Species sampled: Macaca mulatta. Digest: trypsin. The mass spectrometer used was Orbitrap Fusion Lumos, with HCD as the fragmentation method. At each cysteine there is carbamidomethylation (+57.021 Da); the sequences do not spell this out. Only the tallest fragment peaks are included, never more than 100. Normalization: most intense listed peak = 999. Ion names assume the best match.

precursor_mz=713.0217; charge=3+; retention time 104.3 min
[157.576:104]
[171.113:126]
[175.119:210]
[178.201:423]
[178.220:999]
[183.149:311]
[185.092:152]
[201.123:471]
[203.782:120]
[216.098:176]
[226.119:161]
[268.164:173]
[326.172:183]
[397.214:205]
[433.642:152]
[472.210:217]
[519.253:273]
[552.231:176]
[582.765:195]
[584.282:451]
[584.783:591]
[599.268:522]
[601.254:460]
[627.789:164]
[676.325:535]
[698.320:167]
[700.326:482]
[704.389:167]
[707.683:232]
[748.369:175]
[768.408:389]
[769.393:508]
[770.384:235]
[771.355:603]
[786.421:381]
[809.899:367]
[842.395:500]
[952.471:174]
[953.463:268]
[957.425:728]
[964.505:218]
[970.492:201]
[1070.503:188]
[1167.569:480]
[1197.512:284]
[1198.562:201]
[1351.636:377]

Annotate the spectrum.
| m/z | ion |
|---|---|
| 175.119 | y1+ |
| 472.210 | y3+ |
| 601.254 | y4+ |
| 700.326 | y5+ |
| 771.355 | y6+ |
| 842.395 | y7+ |
| 957.425 | y8+ |
| 1070.503 | y9+ |
| 1167.569 | y10+ |
| 584.282 | y10++ |
| 627.789 | y11++ |
| 1351.636 | y12+ |
| 676.325 | y12++ |
| 809.899 | y15++ |
| 519.253 | b4+ |
| 786.421 | b7+ |
| 970.492 | b9+ |
| 768.408 | b7-H2O+ |
| 769.393 | b7-NH3+ |
| 952.471 | b9-H2O+ |
| 953.463 | b9-NH3+ |
| 216.098 | a2+ |
| 171.113 | int GI |
| 185.092 | int PS |
| 268.164 | int PGI |
| 326.172 | int PLD |
| 584.783 | y10++ isotope |

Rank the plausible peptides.
QDKFPGIPSPLDAAVECHR - firm, 99%

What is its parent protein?
Hemopexin (EGK_06541, G7NE15), residues 133 to 151; the same sequence is also encoded elsewhere (other genes: 1).

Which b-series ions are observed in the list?
b4, b7 and b9.

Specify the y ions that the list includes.
y1, y3, y4, y5, y6, y7, y8, y9, y10, y11, y12 and y15.

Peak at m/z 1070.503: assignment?
Assignment for m/z 1070.503: y9+, i.e. the last 9 residues (LDAAVECHR), charge 1+.